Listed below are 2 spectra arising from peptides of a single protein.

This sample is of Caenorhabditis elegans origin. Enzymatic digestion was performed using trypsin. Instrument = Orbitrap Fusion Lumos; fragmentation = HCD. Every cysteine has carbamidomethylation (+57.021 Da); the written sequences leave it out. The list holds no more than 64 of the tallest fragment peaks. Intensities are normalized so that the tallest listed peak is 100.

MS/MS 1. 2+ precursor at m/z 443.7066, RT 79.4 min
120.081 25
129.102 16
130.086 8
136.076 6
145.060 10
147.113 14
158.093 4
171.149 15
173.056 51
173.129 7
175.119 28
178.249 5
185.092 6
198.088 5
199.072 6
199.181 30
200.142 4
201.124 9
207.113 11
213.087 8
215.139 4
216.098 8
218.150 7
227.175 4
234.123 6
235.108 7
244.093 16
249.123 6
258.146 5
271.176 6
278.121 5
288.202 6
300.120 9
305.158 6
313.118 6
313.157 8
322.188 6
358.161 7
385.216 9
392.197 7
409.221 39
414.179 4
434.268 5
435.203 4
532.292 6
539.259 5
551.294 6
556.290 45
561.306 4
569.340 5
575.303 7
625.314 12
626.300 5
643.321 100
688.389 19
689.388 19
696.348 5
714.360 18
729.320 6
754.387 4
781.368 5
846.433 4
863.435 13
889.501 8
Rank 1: DGASFSFR (prob. 0.99)
Interpreted peaks:
| m/z | ion |
|---|---|
| 120.08 | imm. F |
| 145.06 | a2 |
| 158.09 | y1-NH3 |
| 173.06 | b2 |
| 175.12 | y1 |
| 207.11 | SF-CO internal |
| 216.10 | a3 |
| 235.11 | SF internal |
| 244.09 | b3 |
| 305.16 | y2-NH3 |
| 313.12 | b4-H2O |
| 313.16 | y5-H2O++ |
| 322.19 | y2 |
| 392.20 | y3-NH3 |
| 409.22 | y3 |
| 539.26 | y4-NH3 |
| 556.29 | y4 |
| 625.31 | y5-H2O |
| 626.30 | y5-NH3 |
| 643.32 | y5 |
| 696.35 | y6-H2O |
| 714.36 | y6 |

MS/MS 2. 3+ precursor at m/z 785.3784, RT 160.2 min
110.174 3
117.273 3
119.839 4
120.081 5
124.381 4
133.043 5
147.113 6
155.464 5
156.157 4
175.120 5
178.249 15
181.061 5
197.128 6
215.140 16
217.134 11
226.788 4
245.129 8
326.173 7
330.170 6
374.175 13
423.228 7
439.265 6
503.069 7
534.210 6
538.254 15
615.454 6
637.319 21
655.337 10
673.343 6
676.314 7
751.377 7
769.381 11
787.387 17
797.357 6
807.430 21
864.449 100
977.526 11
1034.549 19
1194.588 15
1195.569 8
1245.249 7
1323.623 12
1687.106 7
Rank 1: ELTLDTNPFECGIGGLVDFEK (prob. 0.99)
Interpreted peaks:
| m/z | ion |
|---|---|
| 120.08 | imm. F |
| 133.04 | imm. C(cam) |
| 147.11 | y1 |
| 215.14 | a2 |
| 217.13 | PF-CO internal |
| 245.13 | PF internal |
| 326.17 | b3-H2O |
| 330.17 | TLD internal |
| 374.18 | PFE internal |
| 423.23 | y3 |
| 538.25 | y4 |
| 637.32 | y5 |
| 655.34 | b6-H2O |
| 673.34 | b6 |
| 769.38 | b7-H2O |
| 787.39 | b7 |
| 807.43 | y7 |
| 864.45 | y8 |
| 977.53 | y9 |
| 1034.55 | y10 |
| 1194.59 | y11 |
| 1323.62 | y12 |

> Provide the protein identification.
Dimethylglycine dehydrogenase, mitochondrial (CELE_Y37E3.17, A0A486WWC6).

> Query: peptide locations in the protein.
DGASFSFR (464-471), ELTLDTNPFECGIGGLVDFEK (708-728).

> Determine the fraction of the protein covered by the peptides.
29 of 840 residues; coverage 3%.